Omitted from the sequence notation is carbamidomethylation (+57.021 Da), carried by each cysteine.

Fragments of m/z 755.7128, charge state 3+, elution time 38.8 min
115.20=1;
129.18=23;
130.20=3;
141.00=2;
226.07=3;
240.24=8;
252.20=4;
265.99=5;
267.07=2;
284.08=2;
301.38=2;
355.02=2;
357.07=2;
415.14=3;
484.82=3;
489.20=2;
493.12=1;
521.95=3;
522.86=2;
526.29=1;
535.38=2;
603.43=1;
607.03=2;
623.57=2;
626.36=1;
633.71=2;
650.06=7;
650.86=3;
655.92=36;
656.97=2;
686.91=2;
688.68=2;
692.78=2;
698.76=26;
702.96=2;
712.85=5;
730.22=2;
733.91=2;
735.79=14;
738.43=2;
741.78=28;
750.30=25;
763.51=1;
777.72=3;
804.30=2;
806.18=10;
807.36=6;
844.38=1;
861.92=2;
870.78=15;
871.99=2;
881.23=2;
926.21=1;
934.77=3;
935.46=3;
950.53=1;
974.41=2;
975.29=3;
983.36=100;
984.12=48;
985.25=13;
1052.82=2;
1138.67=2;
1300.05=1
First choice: EK(+43.01)PQEGEIVAVGPGARDEQGR
P(correct): 60%
Next best: (+43.01)-EKPQEGEIVAVGPGARDEQGR, 30%
Peaks accounted for (top candidate): y4 489.20 | y10^2 521.95 | y15^2 777.72 | y16^2 806.18 | y17^2 870.78 | y18^2 934.77 | y19^2 983.36 | y19^3 655.92

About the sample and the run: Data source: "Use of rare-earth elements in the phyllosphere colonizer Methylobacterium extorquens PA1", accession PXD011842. The sample was obtained from Methylorubrum extorquens PA1. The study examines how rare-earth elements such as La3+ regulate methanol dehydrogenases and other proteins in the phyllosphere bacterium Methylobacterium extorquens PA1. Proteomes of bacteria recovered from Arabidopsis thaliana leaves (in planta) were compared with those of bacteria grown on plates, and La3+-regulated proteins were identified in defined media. The sample: strain: PA1; material: bacterial cells. The sample was digested using trypsin. MS2 spectra: HCD, acquired on Orbitrap Fusion. Fragment masses are of low resolution, good to about 0.5 m/z.